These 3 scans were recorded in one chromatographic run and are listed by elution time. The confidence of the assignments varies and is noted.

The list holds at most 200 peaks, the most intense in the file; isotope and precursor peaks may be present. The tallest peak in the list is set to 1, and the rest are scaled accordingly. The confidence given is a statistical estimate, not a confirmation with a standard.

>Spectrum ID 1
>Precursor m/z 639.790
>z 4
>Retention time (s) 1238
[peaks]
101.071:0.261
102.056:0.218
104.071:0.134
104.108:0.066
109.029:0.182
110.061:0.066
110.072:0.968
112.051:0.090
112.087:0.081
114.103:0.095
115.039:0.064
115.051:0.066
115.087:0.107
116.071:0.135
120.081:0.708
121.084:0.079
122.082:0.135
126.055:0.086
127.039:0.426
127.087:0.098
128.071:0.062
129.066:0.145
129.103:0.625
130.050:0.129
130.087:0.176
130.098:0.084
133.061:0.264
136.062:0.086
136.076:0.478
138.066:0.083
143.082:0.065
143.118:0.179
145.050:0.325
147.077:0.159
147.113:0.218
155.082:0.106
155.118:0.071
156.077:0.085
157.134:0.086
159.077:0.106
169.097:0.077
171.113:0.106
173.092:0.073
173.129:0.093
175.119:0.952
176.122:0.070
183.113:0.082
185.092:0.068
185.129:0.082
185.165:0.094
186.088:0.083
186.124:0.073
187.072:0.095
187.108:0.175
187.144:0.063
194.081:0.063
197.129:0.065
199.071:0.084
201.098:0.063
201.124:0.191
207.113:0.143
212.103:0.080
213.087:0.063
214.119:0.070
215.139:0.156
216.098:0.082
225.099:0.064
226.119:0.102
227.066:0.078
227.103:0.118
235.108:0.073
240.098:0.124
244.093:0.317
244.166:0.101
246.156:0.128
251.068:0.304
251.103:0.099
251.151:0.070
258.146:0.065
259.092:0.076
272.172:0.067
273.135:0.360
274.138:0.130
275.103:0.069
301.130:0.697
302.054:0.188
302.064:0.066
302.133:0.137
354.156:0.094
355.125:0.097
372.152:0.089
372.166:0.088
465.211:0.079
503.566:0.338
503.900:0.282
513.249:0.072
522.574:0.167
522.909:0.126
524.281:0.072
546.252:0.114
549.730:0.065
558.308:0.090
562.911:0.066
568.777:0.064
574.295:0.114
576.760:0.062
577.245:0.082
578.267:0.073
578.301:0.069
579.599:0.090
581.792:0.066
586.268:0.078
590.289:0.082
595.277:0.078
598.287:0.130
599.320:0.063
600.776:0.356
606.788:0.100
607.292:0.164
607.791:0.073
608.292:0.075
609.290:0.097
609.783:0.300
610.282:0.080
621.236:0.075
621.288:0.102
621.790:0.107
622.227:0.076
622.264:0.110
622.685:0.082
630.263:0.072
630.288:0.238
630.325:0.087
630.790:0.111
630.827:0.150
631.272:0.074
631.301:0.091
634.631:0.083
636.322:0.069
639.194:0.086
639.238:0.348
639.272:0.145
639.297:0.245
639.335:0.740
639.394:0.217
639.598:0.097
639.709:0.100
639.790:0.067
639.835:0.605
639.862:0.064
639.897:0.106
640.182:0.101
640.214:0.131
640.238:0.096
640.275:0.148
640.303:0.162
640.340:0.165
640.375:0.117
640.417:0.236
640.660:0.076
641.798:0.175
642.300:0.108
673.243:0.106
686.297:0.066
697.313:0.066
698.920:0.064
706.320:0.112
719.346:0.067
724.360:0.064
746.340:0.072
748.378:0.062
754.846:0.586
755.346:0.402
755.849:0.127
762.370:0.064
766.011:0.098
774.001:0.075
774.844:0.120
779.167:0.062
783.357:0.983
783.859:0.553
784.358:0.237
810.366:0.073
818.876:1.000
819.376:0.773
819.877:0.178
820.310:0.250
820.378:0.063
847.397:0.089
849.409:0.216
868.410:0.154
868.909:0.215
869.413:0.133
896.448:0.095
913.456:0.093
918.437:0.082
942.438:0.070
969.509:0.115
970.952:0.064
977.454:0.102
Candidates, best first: {"DQQDEGFVAGPEQQQEHERGDR with an M+1 precursor": "90%"}
Fragment matches: 175.119 y1; 641.798 y10²⁺; 706.320 y11²⁺; 754.846 y12²⁺; 503.566 y12³⁺; 783.357 y13²⁺; 522.574 y13³⁺; 818.876 y14²⁺; 546.252 y14³⁺; 868.410 y15²⁺; 244.093 b2; 372.152 b3; 673.243 b6; 820.310 b7; 697.313 y11-H2O²⁺; 746.340 y12-NH3²⁺; 774.844 y13-NH3²⁺; 810.366 y14-NH3²⁺; 227.066 b2-NH3; 355.125 b3-NH3; 216.098 a2; 226.119 int. AGP; 101.071 Imm-Q; 102.056 Imm-E; 110.072 Imm-H; 112.087 Imm-R-NH3; 120.081 Imm-F; 121.084 Imm-F+i; 176.122 y1+i; 503.900 y12³⁺+i; 522.909 y13³⁺+i; 642.300 y10²⁺+i; 755.346 y12²⁺+i; 755.849 y12²⁺+2i; 783.859 y13²⁺+i; 784.358 y13²⁺+2i; 819.376 y14²⁺+i; 819.877 y14²⁺+2i; 820.378 y14²⁺+3i; 868.909 y15²⁺+i; 869.413 y15²⁺+2i

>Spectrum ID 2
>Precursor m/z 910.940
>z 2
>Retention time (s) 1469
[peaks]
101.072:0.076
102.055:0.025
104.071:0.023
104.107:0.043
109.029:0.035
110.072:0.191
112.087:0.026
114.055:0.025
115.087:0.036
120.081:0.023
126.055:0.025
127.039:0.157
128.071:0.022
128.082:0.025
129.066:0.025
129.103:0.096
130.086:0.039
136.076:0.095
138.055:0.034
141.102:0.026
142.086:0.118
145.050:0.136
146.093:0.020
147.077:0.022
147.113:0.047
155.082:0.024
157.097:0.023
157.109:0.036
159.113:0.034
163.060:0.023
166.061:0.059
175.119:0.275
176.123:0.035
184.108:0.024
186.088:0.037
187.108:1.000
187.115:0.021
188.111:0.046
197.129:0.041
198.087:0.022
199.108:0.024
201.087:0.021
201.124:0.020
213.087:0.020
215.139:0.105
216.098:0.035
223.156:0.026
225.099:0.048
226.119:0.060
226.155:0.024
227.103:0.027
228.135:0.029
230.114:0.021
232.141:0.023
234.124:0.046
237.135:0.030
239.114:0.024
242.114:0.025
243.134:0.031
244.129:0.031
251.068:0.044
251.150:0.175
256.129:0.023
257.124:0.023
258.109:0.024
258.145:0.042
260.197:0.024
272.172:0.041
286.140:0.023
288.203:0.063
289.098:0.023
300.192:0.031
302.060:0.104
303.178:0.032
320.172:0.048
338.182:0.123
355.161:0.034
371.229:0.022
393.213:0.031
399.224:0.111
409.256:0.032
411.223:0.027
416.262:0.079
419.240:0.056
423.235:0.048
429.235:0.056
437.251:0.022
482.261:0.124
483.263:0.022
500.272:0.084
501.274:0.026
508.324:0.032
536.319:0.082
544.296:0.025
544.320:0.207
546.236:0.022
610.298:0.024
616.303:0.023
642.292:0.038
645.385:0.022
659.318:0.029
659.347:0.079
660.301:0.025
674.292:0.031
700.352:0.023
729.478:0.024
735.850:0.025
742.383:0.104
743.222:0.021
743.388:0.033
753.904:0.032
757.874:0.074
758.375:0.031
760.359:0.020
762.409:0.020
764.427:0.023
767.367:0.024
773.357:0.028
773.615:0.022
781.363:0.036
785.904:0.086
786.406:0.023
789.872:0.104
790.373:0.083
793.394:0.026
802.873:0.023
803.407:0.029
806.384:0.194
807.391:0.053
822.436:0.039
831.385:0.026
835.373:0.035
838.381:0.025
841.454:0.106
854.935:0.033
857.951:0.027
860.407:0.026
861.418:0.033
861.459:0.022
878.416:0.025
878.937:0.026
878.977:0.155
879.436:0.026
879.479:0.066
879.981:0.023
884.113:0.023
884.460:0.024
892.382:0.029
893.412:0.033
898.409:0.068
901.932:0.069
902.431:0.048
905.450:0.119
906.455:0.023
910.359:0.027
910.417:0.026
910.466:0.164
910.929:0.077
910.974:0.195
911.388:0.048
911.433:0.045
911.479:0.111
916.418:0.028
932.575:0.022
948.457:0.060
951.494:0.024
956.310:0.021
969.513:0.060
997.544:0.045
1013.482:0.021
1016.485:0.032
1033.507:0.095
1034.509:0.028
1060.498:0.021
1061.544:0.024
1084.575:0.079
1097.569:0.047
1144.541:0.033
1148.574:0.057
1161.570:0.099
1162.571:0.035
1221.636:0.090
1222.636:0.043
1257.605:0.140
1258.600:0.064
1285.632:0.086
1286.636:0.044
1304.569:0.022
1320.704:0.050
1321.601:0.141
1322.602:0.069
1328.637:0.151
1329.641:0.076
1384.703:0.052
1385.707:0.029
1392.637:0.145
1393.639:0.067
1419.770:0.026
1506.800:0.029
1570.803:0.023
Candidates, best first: {"ELK(cm)AC(cam)QQVM(ox)DQQLR": "75%", "something else": "25%"}
Fragment matches: 175.119 y1; 288.203 y2; 416.262 y3; 544.320 y4; 659.347 y5; 806.384 y6; 905.450 y7; 1033.507 y8; 1161.570 y9; 1321.601 y10; 1392.637 y11; 789.872 y12²⁺; 243.134 b2; 429.235 b3; 500.272 b4; 660.301 b5; 916.418 b7; 157.109 y1-H2O; 742.383 y6-CH4SO; 841.454 y7-CH4SO; 969.513 y8-CH4SO; 1016.485 y8-NH3; 1097.569 y9-CH4SO; 1144.541 y9-NH3; 1257.605 y10-CH4SO; 1304.569 y10-NH3; 1328.637 y11-CH4SO; 757.874 y12-CH4SO²⁺; 781.363 y12-NH3²⁺; 411.223 b3-H2O; 482.261 b4-H2O; 642.292 b5-H2O; 898.409 b7-H2O; 102.055 a1; 215.139 a2; 878.937 precursor-CH4SO²⁺; 901.932 precursor-H2O²⁺; 371.229 int. LK(cm)A; 546.236 int. K(cm)AC(cam)Q; 101.072 Imm-Q; 112.087 Imm-R-NH3; 176.123 y1+i; 483.263 b4-H2O+i; 501.274 b4+i; 743.388 y6-CH4SO+i; 758.375 y12-CH4SO²⁺+i; 790.373 y12²⁺+i; 807.391 y6+i; 879.436 precursor-CH4SO²⁺+i; 902.431 precursor-H2O²⁺+i; 906.455 y7+i; 1034.509 y8+i; 1162.571 y9+i; 1258.600 y10-CH4SO+i; 1322.602 y10+i; 1329.641 y11-CH4SO+i; 1393.639 y11+i

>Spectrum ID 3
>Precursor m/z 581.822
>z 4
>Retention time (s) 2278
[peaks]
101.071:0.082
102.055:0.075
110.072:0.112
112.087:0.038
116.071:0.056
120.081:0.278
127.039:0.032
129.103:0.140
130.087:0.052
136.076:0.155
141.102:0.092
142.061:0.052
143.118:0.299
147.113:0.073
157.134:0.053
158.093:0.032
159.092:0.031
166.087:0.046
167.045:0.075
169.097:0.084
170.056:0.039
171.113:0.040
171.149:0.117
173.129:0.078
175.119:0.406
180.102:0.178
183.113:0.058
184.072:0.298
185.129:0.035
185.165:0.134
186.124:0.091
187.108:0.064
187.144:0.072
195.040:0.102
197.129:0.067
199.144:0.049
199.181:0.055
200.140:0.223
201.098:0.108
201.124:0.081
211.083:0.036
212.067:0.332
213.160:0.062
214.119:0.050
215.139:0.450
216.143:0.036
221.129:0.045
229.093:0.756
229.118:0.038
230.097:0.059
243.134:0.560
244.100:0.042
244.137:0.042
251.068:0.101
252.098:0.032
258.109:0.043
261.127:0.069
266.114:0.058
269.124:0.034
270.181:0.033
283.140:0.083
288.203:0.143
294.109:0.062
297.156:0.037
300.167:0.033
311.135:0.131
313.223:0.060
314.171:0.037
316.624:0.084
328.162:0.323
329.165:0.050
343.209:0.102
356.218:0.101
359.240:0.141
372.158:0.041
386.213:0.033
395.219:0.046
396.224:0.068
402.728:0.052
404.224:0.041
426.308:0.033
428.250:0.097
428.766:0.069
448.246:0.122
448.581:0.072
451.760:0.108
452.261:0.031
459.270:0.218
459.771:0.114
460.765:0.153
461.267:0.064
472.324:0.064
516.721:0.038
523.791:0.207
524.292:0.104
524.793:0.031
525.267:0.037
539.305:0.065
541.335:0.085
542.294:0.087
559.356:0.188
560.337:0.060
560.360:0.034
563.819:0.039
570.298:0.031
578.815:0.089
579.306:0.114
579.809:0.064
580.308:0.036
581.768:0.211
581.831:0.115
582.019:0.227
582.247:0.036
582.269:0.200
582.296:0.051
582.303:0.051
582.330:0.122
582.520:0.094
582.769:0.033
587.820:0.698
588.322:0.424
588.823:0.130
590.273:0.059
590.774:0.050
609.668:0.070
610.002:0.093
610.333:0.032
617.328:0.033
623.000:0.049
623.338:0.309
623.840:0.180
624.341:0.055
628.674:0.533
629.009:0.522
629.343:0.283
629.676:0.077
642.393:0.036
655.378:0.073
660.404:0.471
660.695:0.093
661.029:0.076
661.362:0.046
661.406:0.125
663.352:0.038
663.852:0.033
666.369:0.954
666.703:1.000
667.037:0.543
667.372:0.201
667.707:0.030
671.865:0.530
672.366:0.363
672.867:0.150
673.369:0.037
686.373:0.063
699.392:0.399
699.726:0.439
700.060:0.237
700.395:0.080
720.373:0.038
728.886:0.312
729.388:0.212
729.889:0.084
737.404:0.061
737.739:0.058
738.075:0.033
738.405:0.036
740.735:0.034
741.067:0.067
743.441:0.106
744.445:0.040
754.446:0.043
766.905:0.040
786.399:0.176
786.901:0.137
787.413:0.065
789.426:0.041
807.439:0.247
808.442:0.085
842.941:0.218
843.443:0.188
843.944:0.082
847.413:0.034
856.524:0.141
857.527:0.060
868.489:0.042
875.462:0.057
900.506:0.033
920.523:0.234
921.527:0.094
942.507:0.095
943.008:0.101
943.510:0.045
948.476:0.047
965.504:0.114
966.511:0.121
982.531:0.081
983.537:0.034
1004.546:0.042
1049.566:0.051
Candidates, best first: {"NNVIGK(me)LDNPAQELTFGRPAR": "85%", "something else": "15%"}
Fragment matches: 175.119 y1; 343.209 y3; 402.728 y7²⁺; 459.270 y8²⁺; 523.791 y9²⁺; 587.820 y10²⁺; 623.338 y11²⁺; 671.865 y12²⁺; 448.246 y12³⁺; 728.886 y13²⁺; 786.399 y14²⁺; 842.941 y15²⁺; 609.668 y16³⁺; 942.507 y17²⁺; 628.674 y17³⁺; 666.369 y18³⁺; 699.392 y19³⁺; 524.793 y19⁴⁺; 737.404 y20³⁺; 229.093 b2; 328.162 b3; 868.489 b8; 982.531 b9; 158.093 y1-NH3; 539.305 y5-NH3; 686.373 y6-NH3; 900.506 y8-NH3; 578.815 y10-H2O²⁺; 579.306 y10-NH3²⁺; 663.352 y12-NH3²⁺; 720.373 y13-NH3²⁺; 211.083 b2-H2O; 212.067 b2-NH3; 311.135 b3-NH3; 965.504 b9-NH3; 201.098 a2; 300.167 a3; 141.102 int. PA-CO; 143.118 int. IG-CO; 169.097 int. PA; 171.113 int. IG; 185.165 int. VI-CO; 186.124 int. NV-CO; 187.144 int. LT-CO; 197.129 int. LT-H2O; 200.140 int. GK(me); 201.124 int. LD-CO; 213.160 int. VI; 214.119 int. NV; 215.139 int. LT; 229.118 int. LD; 243.134 int. EL; 258.109 int. QE; 270.181 int. VIG; 283.140 int. NPA; 297.156 int. PAQ; 313.223 int. IGK(me); 426.308 int. IGK(me)L; 428.250 int. GK(me)LD; 101.071 Imm-Q; 102.055 Imm-E; 112.087 Imm-R-NH3; 120.081 Imm-F; 216.143 int. LT+i; 230.097 b2+i; 244.137 int. EL+i; 329.165 b3+i; 448.581 y12³⁺+i; 459.771 y8²⁺+i; 524.292 y9²⁺+i; 579.809 y10-NH3²⁺+i; 580.308 y10-NH3²⁺+2i; 588.322 y10²⁺+i; 588.823 y10²⁺+2i; 610.002 y16³⁺+i; 610.333 y16³⁺+2i; 623.840 y11²⁺+i; 624.341 y11²⁺+2i; 629.009 y17³⁺+i; 629.343 y17³⁺+2i; 629.676 y17³⁺+3i; 663.852 y12-NH3²⁺+i; 666.703 y18³⁺+i; 667.037 y18³⁺+2i; 667.372 y18³⁺+3i; 672.366 y12²⁺+i; 672.867 y12²⁺+2i; 673.369 y12²⁺+3i; 699.726 y19³⁺+i; 700.060 y19³⁺+2i; 700.395 y19³⁺+3i; 729.388 y13²⁺+i; 729.889 y13²⁺+2i; 737.739 y20³⁺+i; 738.075 y20³⁺+2i; 738.405 y20³⁺+3i; 786.901 y14²⁺+i; 843.443 y15²⁺+i; 843.944 y15²⁺+2i; 943.008 y17²⁺+i; 943.510 y17²⁺+2i; 966.511 b9-NH3+i; 983.537 b9+i

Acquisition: Palaeoproteomic analysis of the ground layer of canvas paintings from the Danish Golden Age, to identify the protein-based materials used. Samples from ten paintings were digested and measured by LC-MS/MS alongside laboratory blanks, and the data were also processed with a metabolomics workflow. Sample details: material: painting ground layer (canvas). Peptides were produced with trypsin as the protease. Instrument = Q Exactive HF; fragmentation = HCD.